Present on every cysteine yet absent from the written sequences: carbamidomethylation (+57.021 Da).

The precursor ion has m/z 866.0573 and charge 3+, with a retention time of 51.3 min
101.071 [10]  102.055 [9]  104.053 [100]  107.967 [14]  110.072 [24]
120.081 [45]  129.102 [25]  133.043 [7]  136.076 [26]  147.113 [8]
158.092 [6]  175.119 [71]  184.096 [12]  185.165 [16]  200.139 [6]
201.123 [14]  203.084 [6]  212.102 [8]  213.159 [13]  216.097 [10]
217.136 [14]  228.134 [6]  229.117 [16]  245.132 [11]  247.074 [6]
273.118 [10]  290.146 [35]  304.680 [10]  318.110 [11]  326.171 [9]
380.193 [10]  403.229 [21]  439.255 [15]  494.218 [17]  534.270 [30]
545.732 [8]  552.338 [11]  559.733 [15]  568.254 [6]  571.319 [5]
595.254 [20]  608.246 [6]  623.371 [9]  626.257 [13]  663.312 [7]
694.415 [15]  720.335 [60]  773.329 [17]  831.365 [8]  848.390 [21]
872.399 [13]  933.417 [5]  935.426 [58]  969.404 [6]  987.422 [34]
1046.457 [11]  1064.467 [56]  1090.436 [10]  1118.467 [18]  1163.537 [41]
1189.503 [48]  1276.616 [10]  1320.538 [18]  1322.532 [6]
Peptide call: ELHDMFVDMAMLVESQGEMIDR (prob. 0.99)
Mods: none | Formula: C109H174N28O37S4 | Precursor mass error: +0.9 ppm | Matched intensity: 82% | Bonds covered: 18 of 21 | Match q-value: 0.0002 | From protein: Syntaxin-1B (Stx1b, P61264) | Taxon: Mus musculus | Neutral mass: 2595.150 Da | Stretches of unproven order: E1-H3, D4-M5
Peak annotations: 104.053 -> Imm-M, 175.119 -> y1, 720.335 -> y6, 935.426 -> y8, 1064.467 -> y9, 1189.503 -> b10, 120.081 -> Imm-F, 1163.537 -> y10, 290.146 -> y2, 987.422 -> b8, 534.270 -> y4, 110.072 -> Imm-H, 848.390 -> y7, 403.229 -> y3, 595.254 -> b10^2, 1320.538 -> b11, 1118.467 -> b9, 494.218 -> b8^2, 773.329 -> b6, 185.165 -> internal LV-28, 229.117 -> internal VE, 559.733 -> b9^2, 217.136 -> internal ML-28, 201.123 -> internal VE-28, 872.399 -> b7, 213.159 -> internal LV, 626.257 -> b5, 245.132 -> internal ML, 1046.457 -> y9-18, 318.110 -> internal DMA, 101.071 -> Imm-Q, 216.097 -> internal SQ, 1276.616 -> y11, 380.193 -> b3, 273.118 -> y2-17, 102.055 -> a1, 831.365 -> b14^2, 663.312 -> y5, 969.404 -> b8-18, 158.092 -> y1-17, 203.084 -> internal MA, 608.246 -> b5-18, 247.074 -> internal DM

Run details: The sample is from Mus musculus. The study asks how lysine succinylation of brain proteins changes after intracerebral hemorrhage in mice. Hemorrhage was induced by collagenase injection into the left striatum, with saline-injected sham controls. Brain tissue was taken 3 days later for label-free quantitative succinylproteomics, with three biological replicates per group. Sample details: strain: C57BL/6; material: brain tissue; treatment: sham (saline injection); time: 3 days after surgery; extract: succinyllysine-enriched peptides. Enzyme: trypsin. Acquired on Q Exactive HF with HCD.